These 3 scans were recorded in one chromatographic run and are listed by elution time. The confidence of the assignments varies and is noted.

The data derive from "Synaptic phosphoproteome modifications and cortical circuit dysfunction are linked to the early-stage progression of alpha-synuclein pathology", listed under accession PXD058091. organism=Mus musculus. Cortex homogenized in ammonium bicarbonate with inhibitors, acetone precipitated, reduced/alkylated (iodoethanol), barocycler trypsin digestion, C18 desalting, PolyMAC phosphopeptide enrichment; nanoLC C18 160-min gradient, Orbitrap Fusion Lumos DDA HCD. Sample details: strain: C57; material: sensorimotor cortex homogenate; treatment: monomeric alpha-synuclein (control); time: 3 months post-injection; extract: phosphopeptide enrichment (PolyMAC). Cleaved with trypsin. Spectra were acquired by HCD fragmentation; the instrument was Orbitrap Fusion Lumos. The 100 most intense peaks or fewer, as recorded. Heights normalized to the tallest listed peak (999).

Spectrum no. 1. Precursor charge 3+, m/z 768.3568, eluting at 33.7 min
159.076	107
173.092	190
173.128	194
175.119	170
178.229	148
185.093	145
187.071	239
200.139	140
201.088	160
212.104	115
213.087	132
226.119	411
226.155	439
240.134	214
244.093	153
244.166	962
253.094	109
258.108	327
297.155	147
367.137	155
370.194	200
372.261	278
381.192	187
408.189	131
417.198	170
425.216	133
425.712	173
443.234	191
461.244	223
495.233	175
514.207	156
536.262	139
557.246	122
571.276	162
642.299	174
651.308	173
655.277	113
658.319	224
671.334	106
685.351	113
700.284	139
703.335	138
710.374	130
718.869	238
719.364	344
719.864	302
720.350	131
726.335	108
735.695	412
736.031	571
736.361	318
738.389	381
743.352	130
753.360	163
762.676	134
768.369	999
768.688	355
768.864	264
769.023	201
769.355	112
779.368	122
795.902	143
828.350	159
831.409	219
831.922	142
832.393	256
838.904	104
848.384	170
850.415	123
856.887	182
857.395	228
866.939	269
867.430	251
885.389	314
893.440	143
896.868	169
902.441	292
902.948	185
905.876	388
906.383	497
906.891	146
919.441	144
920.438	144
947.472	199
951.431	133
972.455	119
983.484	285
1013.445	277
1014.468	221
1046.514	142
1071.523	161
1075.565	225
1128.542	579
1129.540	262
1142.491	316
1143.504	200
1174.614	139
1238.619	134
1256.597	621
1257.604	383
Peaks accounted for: 226.155 -> y2-H2O+, 244.093 -> int. GGE, 244.166 -> y2+, 367.137 -> int. GGHD, 372.261 -> y3+, 408.189 -> b5-H3PO4+, 425.712 -> b9-H3PO4++, 443.234 -> y8++, 536.262 -> y10++, 651.308 -> b7-H3PO4+, 735.695 -> prec-H3PO4+++, 736.031 -> prec-H3PO4+++ M+1, 736.361 -> prec-H3PO4+++ M+2, 738.389 -> y7+, 762.676 -> prec-NH3+++, 779.368 -> b8-H3PO4+, 850.415 -> b9-H3PO4+, 1071.523 -> y10+, 1128.542 -> y11+, 1129.540 -> y11+ M+1, 1256.597 -> y13+, 1257.604 -> y13+ M+1
Likeliest peptide: PPS[Phospho]GSKDQAVGAGGEFGGHDKPK (confidence 0.65); alternatively PPSGS[Phospho]KDQAVGAGGEFGGHDKPK (confidence 0.35)
Protein: Vesicular inhibitory amino acid transporter (Slc32a1, O35633)
Location: 93-115
Observed mass: 2302.049 Da

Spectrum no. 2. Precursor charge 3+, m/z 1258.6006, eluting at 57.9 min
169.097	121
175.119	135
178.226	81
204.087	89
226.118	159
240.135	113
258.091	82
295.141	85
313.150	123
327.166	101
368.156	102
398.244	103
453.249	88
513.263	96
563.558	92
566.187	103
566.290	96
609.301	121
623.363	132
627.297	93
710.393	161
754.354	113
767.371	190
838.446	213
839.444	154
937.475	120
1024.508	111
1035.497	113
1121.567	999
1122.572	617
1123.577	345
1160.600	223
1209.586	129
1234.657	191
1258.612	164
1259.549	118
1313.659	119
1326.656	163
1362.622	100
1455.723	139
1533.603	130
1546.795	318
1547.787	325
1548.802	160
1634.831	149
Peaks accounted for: 169.097 -> int. PA, 175.119 -> y1+, 226.118 -> int. PQ, 240.135 -> int. PAA, 258.091 -> int. PC[Carbamidomethyl], 295.141 -> int. PSQ-H2O, 313.150 -> int. PSQ, 368.156 -> b5-H2O+, 609.301 -> b7-H2O+, 623.363 -> y5+, 627.297 -> b7+, 710.393 -> y6+, 767.371 -> b9-H2O+, 838.446 -> y7+, 839.444 -> y7+ M+1, 1024.508 -> y9+, 1121.567 -> y10+, 1122.572 -> y10+ M+1, 1123.577 -> y10+ M+2, 1234.657 -> y11+, 1546.795 -> y14+, 1547.787 -> y14+ M+1, 1548.802 -> y14+ M+2
Likeliest peptide: GSPGSIQGTPC[Carbamidomethyl]PGTQLGPQPAAS[Phospho]PSQLPADQSPHTLR at M+1 (confidence 0.40); alternatively GS[Phospho]PGSIQGTPC[Carbamidomethyl]PGTQLGPQPAASPSQLPADQSPHTLR at M+1 (confidence 0.20); alternatively GSPGSIQGT[Phospho]PC[Carbamidomethyl]PGTQLGPQPAASPSQLPADQSPHTLR at M+1 (confidence 0.10); alternatively GSPGS[Phospho]IQGTPC[Carbamidomethyl]PGTQLGPQPAASPSQLPADQSPHTLR at M+1 (confidence 0.05); alternatively something else (confidence 0.25)
Observed mass: 3772.780 Da (M+1 peak)

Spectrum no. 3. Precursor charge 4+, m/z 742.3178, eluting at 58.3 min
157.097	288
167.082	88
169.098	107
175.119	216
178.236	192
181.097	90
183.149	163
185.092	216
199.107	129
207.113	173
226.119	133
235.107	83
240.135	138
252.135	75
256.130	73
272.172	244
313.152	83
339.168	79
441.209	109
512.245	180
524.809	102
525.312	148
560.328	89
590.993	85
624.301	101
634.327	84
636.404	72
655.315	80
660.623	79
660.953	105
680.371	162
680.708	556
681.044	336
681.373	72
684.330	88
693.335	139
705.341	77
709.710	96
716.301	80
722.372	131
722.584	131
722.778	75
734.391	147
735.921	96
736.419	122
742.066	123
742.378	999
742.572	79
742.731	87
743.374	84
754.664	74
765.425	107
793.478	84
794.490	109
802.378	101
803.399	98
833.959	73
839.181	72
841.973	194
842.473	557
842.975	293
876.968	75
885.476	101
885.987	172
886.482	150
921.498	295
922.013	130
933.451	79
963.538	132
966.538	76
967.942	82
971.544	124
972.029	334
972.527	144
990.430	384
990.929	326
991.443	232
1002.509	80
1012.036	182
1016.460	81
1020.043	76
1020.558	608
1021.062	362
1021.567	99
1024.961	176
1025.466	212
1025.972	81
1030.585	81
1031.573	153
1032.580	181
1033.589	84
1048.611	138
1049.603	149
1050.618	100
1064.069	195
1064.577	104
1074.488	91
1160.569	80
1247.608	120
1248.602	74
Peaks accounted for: 169.098 -> b2+, 175.119 -> y1+, 441.209 -> b5+, 512.245 -> b6+, 624.301 -> y11++, 655.315 -> y5+, 660.623 -> y17+++, 660.953 -> y17+++ M+1, 684.330 -> y12-NH3++, 722.372 -> b8+, 742.066 -> prec++++, 802.378 -> y6+, 990.430 -> y17++, 990.929 -> y17++ M+1, 1002.509 -> y8+, 1160.569 -> y10+, 1247.608 -> y11+, 1248.602 -> y11+ M+1
Likeliest peptide: APQSGAPLPS[Phospho]S[Phospho]GNEQHSSASIFEHVDR at M+1 (confidence 0.50); alternatively APQSGAPLPS[Phospho]S[Phospho]GN[Deamidated]EQHSSASIFEHVDR (confidence 0.35); alternatively APQSGAPLPS[Phospho]S[Phospho]GNEQ[Deamidated]HSSASIFEHVDR (confidence 0.10)
Observed mass: 2965.242 Da (M+1 peak)